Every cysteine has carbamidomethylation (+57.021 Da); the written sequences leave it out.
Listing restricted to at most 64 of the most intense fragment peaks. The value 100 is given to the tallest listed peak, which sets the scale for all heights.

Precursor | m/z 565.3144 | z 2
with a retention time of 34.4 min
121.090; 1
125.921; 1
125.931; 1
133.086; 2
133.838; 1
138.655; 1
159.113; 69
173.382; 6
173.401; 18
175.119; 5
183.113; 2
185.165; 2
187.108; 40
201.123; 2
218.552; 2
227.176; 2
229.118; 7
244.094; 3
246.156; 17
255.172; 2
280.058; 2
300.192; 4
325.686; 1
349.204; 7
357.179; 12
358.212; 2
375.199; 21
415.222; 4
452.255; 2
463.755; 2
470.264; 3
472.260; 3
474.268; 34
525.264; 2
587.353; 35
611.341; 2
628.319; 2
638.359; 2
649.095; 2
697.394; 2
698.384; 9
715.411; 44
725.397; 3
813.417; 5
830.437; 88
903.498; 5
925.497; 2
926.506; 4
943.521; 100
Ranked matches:
* SVLDQLVEAR	confident
PTMs: none | Elemental formula: C48H84N14O17 | Precursor mass error: +0.3 ppm | Explained intensity: 88% | Bond coverage: 8 of 9 | Protein match: MarR family protein (FEAC_28320, A0A0D8FT45) | Location: 107-116 | Organism: Ferrimicrobium acidiphilum | Measured neutral mass: 1128.614 Da | Residues whose order the peaks leave open: S1-V2
Peak annotations: a2 at 159.113 | y1 at 175.119 | b2 at 187.108 | int. LD-CO at 201.123 | int. LD at 229.118 | int. DQ at 244.094 | y2 at 246.156 | b3 at 300.192 | y6-H2O++ at 349.204 | int. LDQ at 357.179 | y6++ at 358.212 | y3 at 375.199 | b4 at 415.222 | y8-NH3++ at 463.755 | int. LDQL at 470.264 | y8++ at 472.260 | y4 at 474.268 | b5-H2O at 525.264 | y5 at 587.353 | y6-H2O at 697.394 | y6-NH3 at 698.384 | y6 at 715.411 | y7-NH3 at 813.417 | y7 at 830.437 | y8 at 943.521

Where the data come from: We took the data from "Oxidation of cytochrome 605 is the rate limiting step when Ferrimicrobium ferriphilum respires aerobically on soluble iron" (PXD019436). Sample from Ferrimicrobium acidiphilum DSM 19497. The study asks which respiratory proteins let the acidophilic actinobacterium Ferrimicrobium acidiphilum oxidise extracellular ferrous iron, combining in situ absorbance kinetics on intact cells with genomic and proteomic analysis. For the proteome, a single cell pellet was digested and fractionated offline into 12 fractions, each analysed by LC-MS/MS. Recorded for this sample: run type: fraction series; strain: DSM 19497; material: cells; fraction: basic reverse phase fraction 09. Enzymatic digestion was performed using trypsin. Instrument used: Orbitrap Fusion. Fragmentation used: HCD.